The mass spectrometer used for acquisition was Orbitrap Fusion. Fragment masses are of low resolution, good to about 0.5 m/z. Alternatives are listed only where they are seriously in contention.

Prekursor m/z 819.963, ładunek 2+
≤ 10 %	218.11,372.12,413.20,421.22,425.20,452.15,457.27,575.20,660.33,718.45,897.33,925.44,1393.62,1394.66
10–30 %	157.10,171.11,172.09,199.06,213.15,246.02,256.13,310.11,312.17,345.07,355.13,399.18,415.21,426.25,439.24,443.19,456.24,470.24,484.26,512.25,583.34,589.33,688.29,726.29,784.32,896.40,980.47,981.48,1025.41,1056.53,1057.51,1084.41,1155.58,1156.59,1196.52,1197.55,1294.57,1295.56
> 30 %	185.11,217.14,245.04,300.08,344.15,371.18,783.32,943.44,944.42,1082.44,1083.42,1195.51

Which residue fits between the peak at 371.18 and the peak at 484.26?
Peak-to-peak difference 113.08; matches leucine or isoleucine (L/I), residue mass 113.08.

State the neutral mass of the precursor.
Multiplying (m/z − 1.00728) by 2 gives a neutral mass of 1637.911 Da.

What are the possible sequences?
ALADIVIPQEYGITK(+8), 99%

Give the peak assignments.
a(2)+ 157.10, b(2)+ 185.11, y(2)+ or b(3)+ 256.13, b(4)+ 371.18, b(4)+ M+1 372.12, y(4)+ 426.25, a(5)+ 456.24, b(5)+ 484.26, b(6)+ 583.34, y(5)+ 589.33, y(6)+ 718.45, y(8)-H2O+ 925.44, y(8)+ 943.44, y(8)+ M+1 944.42, y(9)+ 1056.53, y(9)+ M+1 1057.51, y(10)+ 1155.58, y(10)+ M+1 1156.59, b(11)-H2O+ 1195.51, b(11)-H2O+ M+1 1196.52

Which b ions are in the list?
b2, b4, b5 and b6.

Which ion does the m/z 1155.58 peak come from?
The peak at m/z 1155.58 is assigned to y(10)+, which represents the last 10 residues (VIPQEYGITK), charge 1+.

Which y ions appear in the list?
y4, y5, y6, y8, y9 and y10.

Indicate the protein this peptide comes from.
Inositol hexakisphosphate and diphosphoinositol-pentakisphosphate kinase 2 (PPIP5K2, O43314), residues 754 to 768.